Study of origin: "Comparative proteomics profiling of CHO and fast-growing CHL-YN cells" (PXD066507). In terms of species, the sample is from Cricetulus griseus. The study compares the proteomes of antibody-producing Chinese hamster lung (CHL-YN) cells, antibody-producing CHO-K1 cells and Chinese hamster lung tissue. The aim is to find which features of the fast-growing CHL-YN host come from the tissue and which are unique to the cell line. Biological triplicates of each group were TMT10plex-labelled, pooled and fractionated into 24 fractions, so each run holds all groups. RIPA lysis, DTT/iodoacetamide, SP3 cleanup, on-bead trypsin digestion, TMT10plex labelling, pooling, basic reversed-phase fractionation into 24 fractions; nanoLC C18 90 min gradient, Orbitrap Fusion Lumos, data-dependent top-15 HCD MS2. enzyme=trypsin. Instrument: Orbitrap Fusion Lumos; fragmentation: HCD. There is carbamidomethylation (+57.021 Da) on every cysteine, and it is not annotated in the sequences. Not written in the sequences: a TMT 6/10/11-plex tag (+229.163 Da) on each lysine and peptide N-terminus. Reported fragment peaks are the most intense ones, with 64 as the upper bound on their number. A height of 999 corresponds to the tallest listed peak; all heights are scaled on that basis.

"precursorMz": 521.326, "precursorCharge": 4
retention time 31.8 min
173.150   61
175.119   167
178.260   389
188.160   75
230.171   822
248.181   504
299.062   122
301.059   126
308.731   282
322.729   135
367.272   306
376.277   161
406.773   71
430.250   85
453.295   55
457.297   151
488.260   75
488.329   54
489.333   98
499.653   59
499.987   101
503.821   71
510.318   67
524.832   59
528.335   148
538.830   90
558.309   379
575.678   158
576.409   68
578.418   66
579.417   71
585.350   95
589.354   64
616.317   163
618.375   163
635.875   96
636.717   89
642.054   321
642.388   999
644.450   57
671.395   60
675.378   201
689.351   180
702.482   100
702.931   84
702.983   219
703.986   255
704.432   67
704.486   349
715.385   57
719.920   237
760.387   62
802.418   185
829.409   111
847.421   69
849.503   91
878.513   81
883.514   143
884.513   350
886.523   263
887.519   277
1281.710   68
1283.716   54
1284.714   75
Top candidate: GKPATYTGDKK
Probability: 99%
Lower-ranked matches: none
Calculated mass: 2081.2656 Da
Explained intensity: 25%
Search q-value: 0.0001
Stretches of unproven order: G1-K2, G8-D9
Ion assignments:
whole tag 230.17
b2²⁺ 322.73
y2²⁺ 367.27
y1 376.28
b4²⁺ 406.77
y4²⁺ 453.30
b5²⁺ 457.30
y5²⁺ 503.82
b6²⁺ 538.83
y6²⁺ 585.35
b7²⁺ 589.35
y7²⁺ 635.88
b2 644.45
y8²⁺ 671.40
b9²⁺ 675.38
y9²⁺ 719.92
Likely co-fragmented peptide: AEQMASVQNAQR, 3+, precursor 521.27. Ions: y1 175.12, b2 430.25, y4 488.26, b3 558.31, y5 616.32, b4 689.35, y6 715.39, b5 760.39, y7 802.42, b6 847.42